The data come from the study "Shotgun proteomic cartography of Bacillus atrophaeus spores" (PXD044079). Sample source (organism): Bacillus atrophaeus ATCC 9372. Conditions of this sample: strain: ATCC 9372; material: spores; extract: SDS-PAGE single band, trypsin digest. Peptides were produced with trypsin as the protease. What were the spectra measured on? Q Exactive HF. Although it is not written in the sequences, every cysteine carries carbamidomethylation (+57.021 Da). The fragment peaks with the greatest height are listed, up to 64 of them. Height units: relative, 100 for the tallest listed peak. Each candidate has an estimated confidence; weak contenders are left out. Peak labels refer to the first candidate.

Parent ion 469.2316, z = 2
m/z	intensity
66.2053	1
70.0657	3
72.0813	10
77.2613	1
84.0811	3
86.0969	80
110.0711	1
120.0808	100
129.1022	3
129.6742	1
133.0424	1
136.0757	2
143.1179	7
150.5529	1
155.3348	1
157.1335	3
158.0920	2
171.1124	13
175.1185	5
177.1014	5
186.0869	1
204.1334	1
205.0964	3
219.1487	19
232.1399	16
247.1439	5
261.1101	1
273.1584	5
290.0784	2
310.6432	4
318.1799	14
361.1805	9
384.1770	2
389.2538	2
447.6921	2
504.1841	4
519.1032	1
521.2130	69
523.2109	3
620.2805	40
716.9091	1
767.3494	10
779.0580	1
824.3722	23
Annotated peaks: y1 = 175.1185 | y2 = 232.1399 | y3 = 361.1805 | y4 = 521.2130 | y4^2+ = 261.1101 | y5 = 620.2805 | y5^2+ = 310.6432 | y6 = 767.3494 | y6^2+ = 384.1770 | y7 = 824.3722 | b2 = 171.1124 | b3 = 318.1799 | y1-NH3 = 158.0920 | y4-NH3 = 504.1841 | a2 = 143.1179 | internal-GF-CO = 177.1014 | internal-GF = 205.0964 | internal-FV-CO = 219.1487 | internal-FV = 247.1439 | internal-CE = 290.0784 | imm V = 72.0813 | imm L/I = 86.0969 | imm F = 120.0808 | imm C(cam) = 133.0424
Candidate: LGFVCEGR
Confidence in the match: near certain
Share of listed intensity explained: 92% | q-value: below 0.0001 | From protein: Ribosomal-protein-serine N-acetyltransferase (BATR1942_00425, A0ABM5LT43) | Order not shown by the fragments: none